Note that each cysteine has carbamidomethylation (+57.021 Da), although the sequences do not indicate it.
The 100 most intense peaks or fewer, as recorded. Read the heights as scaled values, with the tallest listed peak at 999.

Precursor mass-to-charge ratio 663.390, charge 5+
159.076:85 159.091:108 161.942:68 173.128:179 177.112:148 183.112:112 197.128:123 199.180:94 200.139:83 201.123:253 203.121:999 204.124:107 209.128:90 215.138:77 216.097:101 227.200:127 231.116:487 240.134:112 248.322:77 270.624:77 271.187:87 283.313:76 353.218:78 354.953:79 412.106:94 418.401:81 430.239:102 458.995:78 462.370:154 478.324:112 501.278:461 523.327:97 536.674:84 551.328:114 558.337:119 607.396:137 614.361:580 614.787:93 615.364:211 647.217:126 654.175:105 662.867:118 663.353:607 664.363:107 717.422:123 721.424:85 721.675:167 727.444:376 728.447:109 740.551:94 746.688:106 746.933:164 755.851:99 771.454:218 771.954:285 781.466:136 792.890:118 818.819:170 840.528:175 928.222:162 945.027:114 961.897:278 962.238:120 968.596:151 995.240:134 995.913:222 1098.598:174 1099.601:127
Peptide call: VMVTTGGTILKDDILRIYQKVQLIIATPGR
Confidence in the match: 90%
Molecular formula: C149H258N40O42S; Theoretical neutral mass: 3311.9003 Da; Backbone bonds with an ion: 9 of 29; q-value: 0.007; Protein: ATP-dependent RNA helicase me31b (me31B, P23128); Location: 157-186; Species: Drosophila melanogaster; Stretches of unproven order: V1-M2, T4-K11, D12-V21, T27-R30
Fragment annotation: 203.121 (a2), 204.124 (a2 iso1), 216.097 (int. TGG), 231.116 (b2), 430.239 (y4), 501.278 (y5), 551.328 (b11++), 614.361 (y6), 615.364 (y6 iso1), 727.444 (y7), 728.447 (y7 iso1), 840.528 (y8), 961.897 (b26+++), 962.238 (b26+++ iso1), 968.596 (y9), 995.240 (y27+++)

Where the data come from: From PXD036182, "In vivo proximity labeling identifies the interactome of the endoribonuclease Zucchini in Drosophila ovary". The sample material stems from Drosophila melanogaster. The sample: material: ovary; genotype: transgenic Zucchini-TurboID; treatment: bait: Zucchini-TurboID; extract: streptavidin-enriched biotinylated peptides. Peptides were produced with trypsin as the protease. Mass spectrometer: Orbitrap Eclipse. Fragmentation method: HCD.